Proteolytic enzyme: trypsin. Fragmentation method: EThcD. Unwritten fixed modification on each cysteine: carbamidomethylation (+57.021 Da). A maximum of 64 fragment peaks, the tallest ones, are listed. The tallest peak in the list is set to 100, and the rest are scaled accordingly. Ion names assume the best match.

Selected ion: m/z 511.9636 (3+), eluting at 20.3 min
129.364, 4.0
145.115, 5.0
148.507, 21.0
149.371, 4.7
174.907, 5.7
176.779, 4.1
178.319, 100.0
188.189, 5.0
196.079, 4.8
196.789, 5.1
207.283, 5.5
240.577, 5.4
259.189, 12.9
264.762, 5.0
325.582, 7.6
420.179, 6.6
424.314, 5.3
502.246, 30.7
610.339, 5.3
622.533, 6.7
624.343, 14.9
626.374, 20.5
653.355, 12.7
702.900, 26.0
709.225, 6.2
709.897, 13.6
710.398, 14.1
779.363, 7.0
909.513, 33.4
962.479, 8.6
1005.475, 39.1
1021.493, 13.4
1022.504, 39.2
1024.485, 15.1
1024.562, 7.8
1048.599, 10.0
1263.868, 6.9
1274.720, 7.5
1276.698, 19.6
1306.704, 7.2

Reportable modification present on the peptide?
No.

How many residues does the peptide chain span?
14 residues.

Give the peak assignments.
m/z 259.189: z2 +KK
m/z 626.374: z6
m/z 1048.599: z10
m/z 653.355: z12^2 +QE
m/z 709.897: z13^2 +L
m/z 624.343: c5
m/z 909.513: c8 +ALT
m/z 610.339: c11^2 +NVP
m/z 1276.698: c12 +G
m/z 702.900: c13^2 +K
m/z 1306.704: z12+H
m/z 710.398: z13^2 iso1

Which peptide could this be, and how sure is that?
VLQEHALTNVPGKK
Est. probability: 0.99